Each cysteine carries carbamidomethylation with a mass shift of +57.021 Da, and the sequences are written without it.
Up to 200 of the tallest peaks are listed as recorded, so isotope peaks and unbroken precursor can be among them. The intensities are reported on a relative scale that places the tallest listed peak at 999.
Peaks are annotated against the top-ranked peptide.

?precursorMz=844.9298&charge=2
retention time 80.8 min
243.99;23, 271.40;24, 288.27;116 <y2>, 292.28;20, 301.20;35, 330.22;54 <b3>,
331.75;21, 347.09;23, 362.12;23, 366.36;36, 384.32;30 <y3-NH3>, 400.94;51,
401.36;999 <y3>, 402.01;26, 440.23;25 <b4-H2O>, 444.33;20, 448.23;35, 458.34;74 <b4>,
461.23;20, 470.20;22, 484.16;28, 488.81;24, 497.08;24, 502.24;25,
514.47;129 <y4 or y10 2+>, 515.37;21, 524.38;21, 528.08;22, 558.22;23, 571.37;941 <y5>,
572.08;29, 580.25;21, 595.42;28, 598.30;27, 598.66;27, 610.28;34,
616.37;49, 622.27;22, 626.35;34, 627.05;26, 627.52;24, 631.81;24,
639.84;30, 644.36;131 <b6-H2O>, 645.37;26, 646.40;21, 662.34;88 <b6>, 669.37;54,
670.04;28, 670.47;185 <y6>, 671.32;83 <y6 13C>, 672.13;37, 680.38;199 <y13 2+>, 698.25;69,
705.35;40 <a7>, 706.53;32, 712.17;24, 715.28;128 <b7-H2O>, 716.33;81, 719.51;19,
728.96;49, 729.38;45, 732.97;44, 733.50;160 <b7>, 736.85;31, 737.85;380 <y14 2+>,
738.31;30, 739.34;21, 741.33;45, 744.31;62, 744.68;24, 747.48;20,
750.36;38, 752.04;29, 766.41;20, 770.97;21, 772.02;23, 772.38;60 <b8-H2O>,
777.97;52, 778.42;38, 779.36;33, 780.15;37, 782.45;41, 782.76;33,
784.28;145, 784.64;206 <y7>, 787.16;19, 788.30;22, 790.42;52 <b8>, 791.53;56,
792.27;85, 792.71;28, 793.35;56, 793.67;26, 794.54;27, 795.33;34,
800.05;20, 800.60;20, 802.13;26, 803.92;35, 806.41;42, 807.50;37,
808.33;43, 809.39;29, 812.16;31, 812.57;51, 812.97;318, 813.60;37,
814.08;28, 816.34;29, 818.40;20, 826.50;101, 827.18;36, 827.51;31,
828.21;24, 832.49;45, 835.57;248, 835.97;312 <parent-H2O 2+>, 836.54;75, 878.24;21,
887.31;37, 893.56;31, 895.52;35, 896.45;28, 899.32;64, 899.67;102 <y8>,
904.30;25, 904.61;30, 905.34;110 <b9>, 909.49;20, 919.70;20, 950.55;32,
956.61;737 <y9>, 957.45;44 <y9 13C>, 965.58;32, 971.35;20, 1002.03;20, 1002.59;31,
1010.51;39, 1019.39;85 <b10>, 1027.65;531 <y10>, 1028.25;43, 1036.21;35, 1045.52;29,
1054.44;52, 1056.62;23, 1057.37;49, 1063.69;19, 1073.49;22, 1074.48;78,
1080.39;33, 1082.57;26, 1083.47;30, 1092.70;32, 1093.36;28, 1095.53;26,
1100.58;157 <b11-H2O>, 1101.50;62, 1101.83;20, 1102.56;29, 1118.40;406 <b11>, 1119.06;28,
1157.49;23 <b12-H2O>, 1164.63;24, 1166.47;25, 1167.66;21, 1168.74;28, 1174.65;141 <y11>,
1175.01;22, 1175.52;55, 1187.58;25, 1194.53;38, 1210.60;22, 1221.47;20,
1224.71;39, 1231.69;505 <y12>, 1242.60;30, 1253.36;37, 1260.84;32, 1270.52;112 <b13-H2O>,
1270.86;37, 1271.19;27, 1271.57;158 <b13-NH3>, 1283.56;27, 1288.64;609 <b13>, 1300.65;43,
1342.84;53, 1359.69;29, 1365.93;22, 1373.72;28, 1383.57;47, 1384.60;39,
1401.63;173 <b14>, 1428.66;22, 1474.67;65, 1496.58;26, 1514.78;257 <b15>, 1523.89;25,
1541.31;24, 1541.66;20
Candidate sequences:
1. TLDQGM(ox)AGDNVGILIR (confident)
Modified residues: oxidation on M6 | Calculated mass: 1687.8563 Da | Mass error: -6.7 ppm | From protein: Elongation factor Tu (tufA, B7FC96) | Residues: 187-202 | Precursor neutral mass: 1687.845 Da | Residues the ladder does not order: T1-L2, G12-I13

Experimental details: Taxonomy: Prymnesium parvum. Sample details: strain: 12B1; material: lyophilized cell pellet; extract: tryptic peptides (urea/SDS lysate). Proteolysis was carried out with trypsin. Instrument: Orbitrap Fusion, CID. Fragment tolerance: 0.5 m/z.